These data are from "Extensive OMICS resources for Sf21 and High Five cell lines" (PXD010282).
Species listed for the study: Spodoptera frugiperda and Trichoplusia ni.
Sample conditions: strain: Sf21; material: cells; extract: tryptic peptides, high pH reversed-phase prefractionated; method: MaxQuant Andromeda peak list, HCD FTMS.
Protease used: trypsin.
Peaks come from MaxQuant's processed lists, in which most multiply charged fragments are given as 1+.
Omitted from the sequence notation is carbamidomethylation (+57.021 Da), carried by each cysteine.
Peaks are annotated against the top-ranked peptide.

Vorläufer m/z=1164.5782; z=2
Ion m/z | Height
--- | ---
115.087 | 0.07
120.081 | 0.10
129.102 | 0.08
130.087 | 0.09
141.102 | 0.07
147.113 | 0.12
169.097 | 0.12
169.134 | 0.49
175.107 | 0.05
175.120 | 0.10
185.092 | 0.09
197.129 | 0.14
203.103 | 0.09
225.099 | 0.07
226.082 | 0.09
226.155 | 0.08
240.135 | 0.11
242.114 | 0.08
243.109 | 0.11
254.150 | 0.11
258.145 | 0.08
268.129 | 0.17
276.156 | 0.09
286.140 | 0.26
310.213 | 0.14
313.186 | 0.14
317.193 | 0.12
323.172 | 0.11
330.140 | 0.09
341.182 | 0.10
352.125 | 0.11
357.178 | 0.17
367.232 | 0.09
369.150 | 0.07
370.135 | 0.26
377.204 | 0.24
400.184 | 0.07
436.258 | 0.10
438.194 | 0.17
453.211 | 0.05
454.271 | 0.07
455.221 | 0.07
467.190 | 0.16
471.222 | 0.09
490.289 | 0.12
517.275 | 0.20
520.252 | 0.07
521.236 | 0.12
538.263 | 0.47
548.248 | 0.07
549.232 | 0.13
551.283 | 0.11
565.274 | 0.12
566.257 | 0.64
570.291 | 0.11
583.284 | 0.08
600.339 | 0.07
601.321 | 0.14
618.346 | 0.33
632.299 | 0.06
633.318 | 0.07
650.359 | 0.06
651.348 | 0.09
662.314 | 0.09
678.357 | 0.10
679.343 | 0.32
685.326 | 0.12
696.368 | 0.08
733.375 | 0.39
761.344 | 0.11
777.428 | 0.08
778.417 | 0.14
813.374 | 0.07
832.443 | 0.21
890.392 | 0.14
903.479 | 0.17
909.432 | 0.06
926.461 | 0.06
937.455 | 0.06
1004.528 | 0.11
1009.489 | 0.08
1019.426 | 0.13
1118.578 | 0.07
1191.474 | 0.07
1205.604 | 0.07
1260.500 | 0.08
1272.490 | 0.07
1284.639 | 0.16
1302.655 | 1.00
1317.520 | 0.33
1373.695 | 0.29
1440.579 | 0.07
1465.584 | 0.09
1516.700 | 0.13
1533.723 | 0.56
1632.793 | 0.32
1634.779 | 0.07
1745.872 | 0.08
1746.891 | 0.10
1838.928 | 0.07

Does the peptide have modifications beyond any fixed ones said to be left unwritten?
The answer is no.

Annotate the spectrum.
y1 +K 147.113; y2 +E 276.156; y3 +T 377.204; y4 +L 490.289; y5 +Q 618.346; y6 +D 733.375; y7 +V 832.443; y8 +A 903.479; y9 +T 1004.528; y10 +N 1118.578; y11 +S 1205.604; y12 +P 1302.655; y13 +A 1373.695; y14 +C 1533.723; y15 +V 1632.793; y16 +L 1745.872; b2 +QN 243.109; b3 +S 330.140; b6 +GPV 583.284; b7 +L 696.368; y1-H2O 129.102; y1-NH3 130.087; y2-H2O 258.145; y5-H2O 600.339; y5-NH3 601.321; y12-H2O 1284.639; y14-NH3 1516.700; b2-H2O 225.099; b2-NH3 226.082; b4-H2O 369.150; b4-NH3 370.135; b5-NH3 467.190; b6-H2O 565.274; b6-NH3 566.257; b7-H2O 678.357; b7-NH3 679.343; b8-H2O 777.428; b8-NH3 778.417; b9-H2O 937.455; internal AP-CO 141.102; internal AP 169.097; internal PV-CO 169.134; internal PS 185.092; internal PV 197.129; internal SGP 242.114; internal GPV 254.150; internal AVD 286.140; internal PVL 310.213; internal SGPV 341.182; internal DQL 357.178; internal GPVL 367.232; internal PSNT 400.184; internal PSNTA 471.222; internal PSNTAV 570.291; y16 iso1 1746.891

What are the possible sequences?
QNSGPVLVCAPSNTAVDQLTEK
Confidence: confident
Competing matches: none in contention

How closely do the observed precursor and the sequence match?
We calculate m/z 1164.5786, so the error is -0.4 ppm.